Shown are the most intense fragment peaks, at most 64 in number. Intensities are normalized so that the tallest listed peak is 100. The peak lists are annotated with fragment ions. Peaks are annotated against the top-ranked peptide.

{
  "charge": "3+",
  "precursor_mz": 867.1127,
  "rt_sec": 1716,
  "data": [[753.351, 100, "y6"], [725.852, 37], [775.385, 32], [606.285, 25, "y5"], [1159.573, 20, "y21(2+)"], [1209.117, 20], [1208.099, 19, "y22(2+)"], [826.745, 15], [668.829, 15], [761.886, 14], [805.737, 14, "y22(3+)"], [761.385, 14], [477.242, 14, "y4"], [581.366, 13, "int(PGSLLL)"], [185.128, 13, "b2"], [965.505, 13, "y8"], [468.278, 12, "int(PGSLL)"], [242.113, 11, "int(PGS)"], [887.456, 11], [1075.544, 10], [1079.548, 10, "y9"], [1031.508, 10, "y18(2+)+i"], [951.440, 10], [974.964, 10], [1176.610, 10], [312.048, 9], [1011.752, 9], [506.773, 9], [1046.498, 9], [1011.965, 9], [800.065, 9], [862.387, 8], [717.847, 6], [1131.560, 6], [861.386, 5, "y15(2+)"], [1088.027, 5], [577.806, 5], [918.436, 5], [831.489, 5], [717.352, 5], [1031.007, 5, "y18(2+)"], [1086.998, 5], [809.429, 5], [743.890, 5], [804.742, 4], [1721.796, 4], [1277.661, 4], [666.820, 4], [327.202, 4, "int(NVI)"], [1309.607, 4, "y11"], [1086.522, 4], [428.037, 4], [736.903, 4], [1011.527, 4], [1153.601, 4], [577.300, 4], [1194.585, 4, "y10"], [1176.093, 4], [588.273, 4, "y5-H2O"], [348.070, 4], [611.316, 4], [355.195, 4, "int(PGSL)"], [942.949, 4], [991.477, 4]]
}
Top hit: LAPGSLLLLHGM[Oxidation]ADDNVIFENSTR
Est. probability: 90%
Modifications: oxidation on M12 | Explained intensity: 45% | Bonds covered: 11 of 23 | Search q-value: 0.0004 | Neutral mass: 2598.316 Da

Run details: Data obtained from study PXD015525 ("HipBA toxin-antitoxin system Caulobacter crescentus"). The sample was prepared from Caulobacter vibrioides NA1000. The study examines three hipBA toxin-antitoxin modules in Caulobacter crescentus and their role in antibiotic persistence and phosphorylation of aminoacyl-tRNA synthetases. These runs are an initial phosphoproteome of unstressed wild-type NA1000 in exponential growth, analysed as strong cation exchange fractions enriched for phosphopeptides. Sample conditions: strain: NA1000; material: cells; genotype: wild type; time: exponential phase; medium: PYE; extract: SCX fraction, IMAC phosphopeptide enrichment. The proteins were cleaved with trypsin. Instrument: Q Exactive (fragmentation by HCD).